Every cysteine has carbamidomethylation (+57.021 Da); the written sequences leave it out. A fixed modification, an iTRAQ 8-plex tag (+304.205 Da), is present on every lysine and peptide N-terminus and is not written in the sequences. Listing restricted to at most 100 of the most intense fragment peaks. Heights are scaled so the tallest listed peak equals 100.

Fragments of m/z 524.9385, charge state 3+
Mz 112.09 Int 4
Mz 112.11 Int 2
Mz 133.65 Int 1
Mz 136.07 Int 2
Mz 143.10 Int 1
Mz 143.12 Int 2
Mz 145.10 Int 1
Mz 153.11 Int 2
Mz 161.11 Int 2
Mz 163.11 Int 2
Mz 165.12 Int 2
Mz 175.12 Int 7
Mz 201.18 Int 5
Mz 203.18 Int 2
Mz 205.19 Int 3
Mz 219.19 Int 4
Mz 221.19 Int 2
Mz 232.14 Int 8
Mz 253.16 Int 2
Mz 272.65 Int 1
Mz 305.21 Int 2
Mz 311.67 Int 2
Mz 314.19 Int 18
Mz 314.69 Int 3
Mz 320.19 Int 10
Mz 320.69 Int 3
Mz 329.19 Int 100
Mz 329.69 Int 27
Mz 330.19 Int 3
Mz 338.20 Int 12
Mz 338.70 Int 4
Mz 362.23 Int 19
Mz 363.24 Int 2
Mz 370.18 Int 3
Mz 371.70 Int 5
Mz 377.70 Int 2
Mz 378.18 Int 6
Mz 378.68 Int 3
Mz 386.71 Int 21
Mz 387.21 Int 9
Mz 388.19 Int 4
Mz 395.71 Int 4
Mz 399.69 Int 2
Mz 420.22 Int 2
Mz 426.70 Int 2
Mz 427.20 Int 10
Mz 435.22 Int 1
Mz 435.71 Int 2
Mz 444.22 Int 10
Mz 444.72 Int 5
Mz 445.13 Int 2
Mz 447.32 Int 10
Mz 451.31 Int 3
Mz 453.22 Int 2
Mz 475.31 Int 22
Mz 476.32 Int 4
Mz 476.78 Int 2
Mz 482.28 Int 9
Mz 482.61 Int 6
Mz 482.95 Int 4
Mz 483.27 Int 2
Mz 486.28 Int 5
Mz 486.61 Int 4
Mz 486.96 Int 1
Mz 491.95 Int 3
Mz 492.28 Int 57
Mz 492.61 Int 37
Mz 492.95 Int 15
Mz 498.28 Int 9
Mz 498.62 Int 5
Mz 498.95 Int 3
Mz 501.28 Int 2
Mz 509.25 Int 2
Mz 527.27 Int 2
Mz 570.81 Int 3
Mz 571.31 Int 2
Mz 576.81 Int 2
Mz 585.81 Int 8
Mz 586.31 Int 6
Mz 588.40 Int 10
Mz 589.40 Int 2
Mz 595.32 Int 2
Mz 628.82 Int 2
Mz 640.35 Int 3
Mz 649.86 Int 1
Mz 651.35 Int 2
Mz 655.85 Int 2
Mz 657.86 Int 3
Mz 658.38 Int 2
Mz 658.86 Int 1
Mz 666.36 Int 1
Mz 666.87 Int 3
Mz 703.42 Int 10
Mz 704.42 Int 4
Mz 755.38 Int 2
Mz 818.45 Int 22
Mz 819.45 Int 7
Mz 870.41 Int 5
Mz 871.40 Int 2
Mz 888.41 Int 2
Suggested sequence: RIQVDT[+79.9663]PFGR, 0.65
Measured neutral mass: 1571.794 Da
Fragment assignments:
y_1: 175.12
y_2: 232.14
y_5-H2O++: 320.19
y_5++: 329.19
y_3-NH3: 362.23
y_3-NH3 isotope: 363.24
y_6++: 386.71
y_7-H2O++: 427.20
y_8-H3PO4++: 451.31
precursor-H3PO4+++: 492.28

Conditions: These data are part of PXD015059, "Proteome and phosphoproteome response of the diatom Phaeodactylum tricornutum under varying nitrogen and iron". Sampled organism(s): Phaeodactylum tricornutum. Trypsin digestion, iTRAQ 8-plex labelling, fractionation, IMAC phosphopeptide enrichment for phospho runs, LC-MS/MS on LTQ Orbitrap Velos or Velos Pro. Conditions of this sample: material: cells; fraction: fraction 2. The experiment used LTQ Orbitrap Velos as its mass spectrometer. Expect fragment mass errors of up to 0.5 m/z.